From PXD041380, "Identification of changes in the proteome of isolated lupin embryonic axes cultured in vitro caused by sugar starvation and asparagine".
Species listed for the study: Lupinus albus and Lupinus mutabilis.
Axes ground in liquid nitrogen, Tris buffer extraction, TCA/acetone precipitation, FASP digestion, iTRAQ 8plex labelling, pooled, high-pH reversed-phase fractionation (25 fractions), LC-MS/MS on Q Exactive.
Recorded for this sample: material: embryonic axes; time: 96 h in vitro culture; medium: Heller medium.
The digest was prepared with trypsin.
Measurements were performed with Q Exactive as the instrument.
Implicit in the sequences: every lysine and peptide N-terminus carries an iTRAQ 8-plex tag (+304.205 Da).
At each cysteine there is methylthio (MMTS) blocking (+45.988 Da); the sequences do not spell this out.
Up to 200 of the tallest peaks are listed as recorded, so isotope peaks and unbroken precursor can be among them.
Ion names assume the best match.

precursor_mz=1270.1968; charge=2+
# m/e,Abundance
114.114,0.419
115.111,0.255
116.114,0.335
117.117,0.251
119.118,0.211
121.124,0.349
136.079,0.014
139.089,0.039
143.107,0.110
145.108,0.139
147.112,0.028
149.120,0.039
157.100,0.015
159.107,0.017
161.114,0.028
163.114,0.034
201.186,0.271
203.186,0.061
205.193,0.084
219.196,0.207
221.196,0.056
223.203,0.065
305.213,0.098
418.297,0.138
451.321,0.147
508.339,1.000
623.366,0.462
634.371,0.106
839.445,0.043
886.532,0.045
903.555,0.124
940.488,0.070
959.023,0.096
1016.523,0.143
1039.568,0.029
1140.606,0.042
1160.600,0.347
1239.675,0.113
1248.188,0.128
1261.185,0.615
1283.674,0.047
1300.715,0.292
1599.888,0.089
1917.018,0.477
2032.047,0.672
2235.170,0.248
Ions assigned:
| m/z | ion |
|---|---|
| 451.32 | y1+ +K |
| 508.34 | y2+ +G |
| 623.37 | y3+ +N(+0.98) |
| 839.45 | y5+ +TD |
| 940.49 | y6+ +T |
| 1140.61 | y8+ +TV |
| 1239.68 | y9+ +V |
| 418.30 | b1+ +I |
| 634.37 | b3+ +SE |
| 903.56 | b5+ +IR |
| 1300.72 | b9+ |
| 1599.89 | b12+ +VTV |
| 1917.02 | b15+ +TTD |
| 959.02 | b15++ |
| 2032.05 | b16+ +N(+0.98) |
| 1016.52 | b16++ |
| 886.53 | b5-NH3+ |
| 1283.67 | b9-NH3+ |
| 1261.19 | prec-H2O++ |
| 305.21 | cleaved tag |
| 114.11 | reporter |
| 115.11 | reporter |
| 116.11 | reporter |
| 117.12 | reporter |
| 119.12 | reporter |
Best match: ISEIRPGQDVTVTTDN(+0.98)GK [very strong, 99%]
Mods: deamidation on N16; Chemical formula: C94[13C]14H183N29[15N]2O38; Monoisotopic mass: 2538.3751 Da; Precursor mass error: +1.6 ppm; Bond coverage: 10 of 17; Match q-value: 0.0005; Measured neutral mass: 2538.379 Da